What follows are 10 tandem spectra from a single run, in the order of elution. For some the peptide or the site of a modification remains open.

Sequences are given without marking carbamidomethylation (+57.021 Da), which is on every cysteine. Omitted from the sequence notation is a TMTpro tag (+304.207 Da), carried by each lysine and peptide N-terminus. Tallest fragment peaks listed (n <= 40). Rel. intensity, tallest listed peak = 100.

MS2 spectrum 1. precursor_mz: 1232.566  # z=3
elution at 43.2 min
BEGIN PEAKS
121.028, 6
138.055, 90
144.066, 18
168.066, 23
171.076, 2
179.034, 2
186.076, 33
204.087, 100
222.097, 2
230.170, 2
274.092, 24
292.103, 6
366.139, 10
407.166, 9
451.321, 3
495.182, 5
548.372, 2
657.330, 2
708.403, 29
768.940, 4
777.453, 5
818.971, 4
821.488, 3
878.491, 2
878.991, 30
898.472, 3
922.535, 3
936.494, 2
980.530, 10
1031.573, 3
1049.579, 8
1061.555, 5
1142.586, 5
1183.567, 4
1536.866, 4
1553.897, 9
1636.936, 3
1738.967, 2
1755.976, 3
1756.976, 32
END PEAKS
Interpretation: GGN(+2141.79)VTLPCK
Reliability: 0.90
Alternatives: none in contention
Molecular formula: C138[13C]14H253N21[15N]4O76S
Intensity explained: 85%
Protein match: Hyaluronan and proteoglycan link protein 1 (HAPLN1, P10915)
Fragment ions:
* 451.321 = y1
* 708.403 = y3
* 821.488 = y4
* 922.535 = y5
* 138.055 = HexNAc fragment oxonium
* 144.066 = HexNAc fragment oxonium
* 168.066 = HexNAc-2H2O oxonium
* 186.076 = HexNAc-H2O oxonium
* 204.087 = HexNAc oxonium
* 274.092 = NeuAc-H2O oxonium
* 292.103 = NeuAc oxonium
* 366.139 = HexHexNAc oxonium
* 777.453 = Y0^2+
* 878.991 = Y1^2+
* 980.530 = Y2^2+
* 1061.555 = Y3^2+
* 1142.586 = Y4^2+
* 1553.897 = Y0
* 1756.976 = Y1

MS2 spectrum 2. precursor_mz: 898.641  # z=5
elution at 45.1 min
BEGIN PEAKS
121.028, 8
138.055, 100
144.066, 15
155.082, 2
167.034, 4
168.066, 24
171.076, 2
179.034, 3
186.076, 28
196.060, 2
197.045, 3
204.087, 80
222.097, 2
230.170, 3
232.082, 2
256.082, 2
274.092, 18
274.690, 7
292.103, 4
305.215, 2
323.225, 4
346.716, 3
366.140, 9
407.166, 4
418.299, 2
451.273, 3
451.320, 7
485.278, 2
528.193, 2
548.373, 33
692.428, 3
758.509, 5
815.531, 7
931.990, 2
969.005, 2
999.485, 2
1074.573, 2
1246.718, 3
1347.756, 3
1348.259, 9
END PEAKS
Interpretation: LHINHNN(+1995.73)LTESVGPLPK via the M+2 peak
Reliability: 0.90
Alternatives: none in contention
Molecular formula: C176[13C]14H310N34[15N]4O84
Intensity explained: 87%
Protein match: Lumican (LUM, P51884)
Fragment ions:
* 451.320 = y1
* 548.373 = y2
* 274.690 = y2^2+
* 758.509 = y4
* 815.531 = y5
* 418.299 = b1
* 451.273 = b5-H2O^2+
* 138.055 = HexNAc fragment oxonium
* 144.066 = HexNAc fragment oxonium
* 168.066 = HexNAc-2H2O oxonium
* 186.076 = HexNAc-H2O oxonium
* 204.087 = HexNAc oxonium
* 274.092 = NeuAc-H2O oxonium
* 292.103 = NeuAc oxonium
* 366.140 = HexHexNAc oxonium
* 528.193 = Hex2HexNAc oxonium
* 1074.573 = Y4^3+
* 1347.756 = Y1^2+
* 155.082 = internal GP
* 305.215 = cleaved tag
* 1348.259 = Y1^2+ 13C

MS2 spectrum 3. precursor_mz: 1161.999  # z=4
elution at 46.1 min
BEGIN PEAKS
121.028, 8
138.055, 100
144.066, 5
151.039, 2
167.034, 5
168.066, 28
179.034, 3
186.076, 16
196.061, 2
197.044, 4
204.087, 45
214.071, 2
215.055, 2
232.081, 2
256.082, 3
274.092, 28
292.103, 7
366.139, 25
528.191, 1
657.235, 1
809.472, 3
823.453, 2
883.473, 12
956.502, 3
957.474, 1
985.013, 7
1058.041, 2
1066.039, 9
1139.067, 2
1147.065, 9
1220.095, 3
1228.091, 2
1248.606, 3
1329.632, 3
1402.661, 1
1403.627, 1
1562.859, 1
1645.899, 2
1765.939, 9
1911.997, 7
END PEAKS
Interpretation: no reliable match

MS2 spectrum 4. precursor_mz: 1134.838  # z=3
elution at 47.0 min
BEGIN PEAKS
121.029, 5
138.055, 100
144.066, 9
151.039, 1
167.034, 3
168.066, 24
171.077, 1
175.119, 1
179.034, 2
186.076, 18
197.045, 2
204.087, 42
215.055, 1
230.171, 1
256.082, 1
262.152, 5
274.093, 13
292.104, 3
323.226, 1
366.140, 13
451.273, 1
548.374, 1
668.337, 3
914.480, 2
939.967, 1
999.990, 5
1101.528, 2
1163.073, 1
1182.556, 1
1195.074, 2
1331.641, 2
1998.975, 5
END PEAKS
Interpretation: FENQTGFPPPDSR plus an N-glycan near 1607 Da; its composition is open
Reliability: 0.90
Alternatives: none in contention
Fragment ions:
* 175.119 = y1
* 262.152 = y2
* 668.337 = y6
* 1101.528 = y10
* 138.055 = HexNAc fragment oxonium
* 144.066 = HexNAc fragment oxonium
* 168.066 = HexNAc-2H2O oxonium
* 186.076 = HexNAc-H2O oxonium
* 204.087 = HexNAc oxonium
* 366.140 = HexHexNAc oxonium
* 999.990 = Y1^2+
* 1182.556 = Y3^2+
* 1998.975 = Y1

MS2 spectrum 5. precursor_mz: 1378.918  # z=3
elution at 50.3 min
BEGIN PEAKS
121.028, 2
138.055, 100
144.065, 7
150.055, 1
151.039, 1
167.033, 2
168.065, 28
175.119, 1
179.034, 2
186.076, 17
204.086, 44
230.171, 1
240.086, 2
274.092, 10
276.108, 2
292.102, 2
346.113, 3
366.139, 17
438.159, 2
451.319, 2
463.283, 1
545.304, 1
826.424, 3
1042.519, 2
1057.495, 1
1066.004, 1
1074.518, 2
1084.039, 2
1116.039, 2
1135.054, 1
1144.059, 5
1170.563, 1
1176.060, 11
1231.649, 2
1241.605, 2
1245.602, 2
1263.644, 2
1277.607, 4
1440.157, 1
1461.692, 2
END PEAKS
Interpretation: GTFTDCALANM(+15.99)TEQIR with an N-glycan of about 1986 Da, composition not settled, taking the precursor as the M+1 isotope peak
Reliability: 0.90
Alternatives: none in contention
Fragment ions:
* 175.119 = y1
* 545.304 = y4
* 463.283 = b2
* 826.424 = b5
* 1057.495 = b7
* 1241.605 = b9
* 1074.518 = y9-NH3
* 138.055 = HexNAc fragment oxonium
* 144.065 = HexNAc fragment oxonium
* 168.065 = HexNAc-2H2O oxonium
* 186.076 = HexNAc-H2O oxonium
* 204.086 = HexNAc oxonium
* 274.092 = NeuAc-H2O oxonium
* 292.102 = NeuAc oxonium
* 366.139 = HexHexNAc oxonium
* 1176.060 = Y1^2+
* 1277.607 = Y2^2+

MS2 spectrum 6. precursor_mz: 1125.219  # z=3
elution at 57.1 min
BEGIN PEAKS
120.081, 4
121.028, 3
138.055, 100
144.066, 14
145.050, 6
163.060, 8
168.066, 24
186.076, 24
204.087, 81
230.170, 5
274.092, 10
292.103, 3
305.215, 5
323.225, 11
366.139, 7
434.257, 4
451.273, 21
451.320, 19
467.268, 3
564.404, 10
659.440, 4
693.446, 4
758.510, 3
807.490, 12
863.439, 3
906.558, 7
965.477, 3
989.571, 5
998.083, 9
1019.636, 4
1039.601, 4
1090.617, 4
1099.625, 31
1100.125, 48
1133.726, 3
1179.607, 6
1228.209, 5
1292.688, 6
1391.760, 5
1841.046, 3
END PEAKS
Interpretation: EVNDTLLVNELK plus an N-glycan near 1378 Da; its composition is open
Reliability: 0.90
Alternatives: none in contention
Fragment ions:
* 451.320 = y1
* 564.404 = y2
* 693.446 = y3
* 807.490 = y4
* 906.558 = y5
* 1019.636 = y6
* 434.257 = b1
* 863.439 = b5
* 138.055 = HexNAc fragment oxonium
* 144.066 = HexNAc fragment oxonium
* 168.066 = HexNAc-2H2O oxonium
* 186.076 = HexNAc-H2O oxonium
* 204.087 = HexNAc oxonium
* 366.139 = HexHexNAc oxonium
* 998.083 = Y0^2+
* 1099.625 = Y1^2+
* 305.215 = cleaved tag
* 1100.125 = Y1^2+ 13C

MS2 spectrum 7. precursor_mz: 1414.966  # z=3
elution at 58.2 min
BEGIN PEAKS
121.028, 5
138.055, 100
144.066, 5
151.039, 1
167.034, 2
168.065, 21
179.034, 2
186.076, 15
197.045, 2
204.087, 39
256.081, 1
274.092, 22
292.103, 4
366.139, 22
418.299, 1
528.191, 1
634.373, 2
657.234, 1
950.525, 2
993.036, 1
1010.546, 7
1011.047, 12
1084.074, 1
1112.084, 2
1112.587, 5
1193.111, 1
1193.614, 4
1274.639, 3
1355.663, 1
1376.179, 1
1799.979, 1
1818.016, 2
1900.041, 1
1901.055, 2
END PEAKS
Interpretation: no reliable match

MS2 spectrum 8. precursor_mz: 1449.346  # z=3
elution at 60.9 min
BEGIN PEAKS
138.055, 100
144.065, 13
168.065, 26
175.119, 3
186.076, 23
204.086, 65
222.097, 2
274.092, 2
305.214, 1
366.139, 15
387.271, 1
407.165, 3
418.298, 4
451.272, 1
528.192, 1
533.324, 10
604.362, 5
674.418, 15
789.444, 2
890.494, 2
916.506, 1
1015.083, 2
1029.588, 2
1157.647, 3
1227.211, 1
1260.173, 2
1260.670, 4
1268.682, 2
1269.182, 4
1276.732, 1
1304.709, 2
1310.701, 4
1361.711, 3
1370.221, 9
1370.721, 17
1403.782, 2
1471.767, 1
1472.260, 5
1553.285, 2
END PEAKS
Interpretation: LDAPTNLQFVNETDSTVLVR, glycosylated (about 1810 Da of glycan, composition uncertain)
Reliability: 0.90
Alternatives: none in contention
Fragment ions:
* 175.119 = y1
* 387.271 = y3
* 674.418 = y6
* 789.444 = y7
* 890.494 = y8
* 418.298 = b1
* 533.324 = b2
* 604.362 = b3
* 916.506 = b6
* 1029.588 = b7
* 1157.647 = b8
* 1304.709 = b9
* 1403.782 = b10
* 1361.711 = y12-H2O
* 138.055 = HexNAc fragment oxonium
* 144.065 = HexNAc fragment oxonium
* 168.065 = HexNAc-2H2O oxonium
* 186.076 = HexNAc-H2O oxonium
* 204.086 = HexNAc oxonium
* 366.139 = HexHexNAc oxonium
* 528.192 = Hex2HexNAc oxonium
* 1268.682 = Y0^2+
* 1370.221 = Y1^2+
* 1471.767 = Y2^2+
* 305.214 = cleaved tag
* 1269.182 = Y0^2+ 13C
* 1370.721 = Y1^2+ 13C
* 1472.260 = Y2^2+ 13C

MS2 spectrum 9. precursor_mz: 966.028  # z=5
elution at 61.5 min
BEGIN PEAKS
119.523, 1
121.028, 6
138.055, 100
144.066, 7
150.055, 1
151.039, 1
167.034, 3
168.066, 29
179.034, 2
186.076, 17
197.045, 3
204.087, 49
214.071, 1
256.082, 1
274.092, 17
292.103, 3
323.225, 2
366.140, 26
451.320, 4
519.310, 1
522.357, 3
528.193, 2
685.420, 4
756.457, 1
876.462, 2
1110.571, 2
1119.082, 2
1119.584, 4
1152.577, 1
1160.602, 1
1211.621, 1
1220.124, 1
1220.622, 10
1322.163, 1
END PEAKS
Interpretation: VDLEDFENNTAYAK, glycosylated (about 2588 Da of glycan, composition uncertain), taking the precursor as the M+1 isotope peak
Reliability: 0.90
Alternatives: none in contention
Fragment ions:
* 451.320 = y1
* 522.357 = y2
* 685.420 = y3
* 756.457 = y4
* 519.310 = b2
* 876.462 = b5
* 1152.577 = b7
* 138.055 = HexNAc fragment oxonium
* 144.066 = HexNAc fragment oxonium
* 168.066 = HexNAc-2H2O oxonium
* 186.076 = HexNAc-H2O oxonium
* 204.087 = HexNAc oxonium
* 366.140 = HexHexNAc oxonium
* 528.193 = Hex2HexNAc oxonium
* 1119.082 = Y0^2+
* 1220.622 = Y1^2+
* 1322.163 = Y2^2+
* 1119.584 = Y0^2+ 13C

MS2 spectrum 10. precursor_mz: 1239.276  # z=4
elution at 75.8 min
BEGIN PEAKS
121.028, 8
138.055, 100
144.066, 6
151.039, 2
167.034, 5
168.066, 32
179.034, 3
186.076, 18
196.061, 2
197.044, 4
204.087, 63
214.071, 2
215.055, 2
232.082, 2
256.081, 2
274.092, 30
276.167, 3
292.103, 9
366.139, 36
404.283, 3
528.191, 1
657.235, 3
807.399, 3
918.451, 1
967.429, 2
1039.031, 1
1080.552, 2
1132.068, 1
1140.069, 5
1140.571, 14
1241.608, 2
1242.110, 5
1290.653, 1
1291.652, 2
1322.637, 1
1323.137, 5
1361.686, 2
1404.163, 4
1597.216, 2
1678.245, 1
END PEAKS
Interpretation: VCQDCPLLAPLNDTR plus an N-glycan near 2878 Da; its composition is open
Reliability: 0.90
Alternatives: none in contention
Fragment ions:
* 276.167 = y2
* 404.283 = b1
* 807.399 = b4
* 967.429 = b5
* 1290.653 = b8
* 1361.686 = b9
* 138.055 = HexNAc fragment oxonium
* 144.066 = HexNAc fragment oxonium
* 168.066 = HexNAc-2H2O oxonium
* 186.076 = HexNAc-H2O oxonium
* 204.087 = HexNAc oxonium
* 274.092 = NeuAc-H2O oxonium
* 292.103 = NeuAc oxonium
* 366.139 = HexHexNAc oxonium
* 528.191 = Hex2HexNAc oxonium
* 657.235 = HexHexNAcNeuAc oxonium
* 1140.069 = Y1^2+
* 1241.608 = Y2^2+
* 1322.637 = Y3^2+
* 1242.110 = Y2^2+ 13C
* 1291.652 = b8 13C

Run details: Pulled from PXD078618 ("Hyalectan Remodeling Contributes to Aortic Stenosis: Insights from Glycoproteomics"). Origin (species): Homo sapiens. Guanidine HCl extracts of valve leaflets; reduction, alkylation, trypsin/LysC digestion, C18 cleanup, TMTpro 16plex labelling, HILIC-Z glycopeptide enrichment into 16 fractions; nanoLC C18 on Orbitrap Ascend with HCD-alt-EThcD. Recorded for this sample: material: aortic valve leaflet; extract: guanidine HCl extract, glycopeptide enriched (HILIC-Z); multiplexed groups: control valve, noncalcified and calcified regions of diseased valve, pooled reference. Enzymatic digestion was performed using trypsin. Acquisition details: instrument Orbitrap Ascend, fragmentation HCD.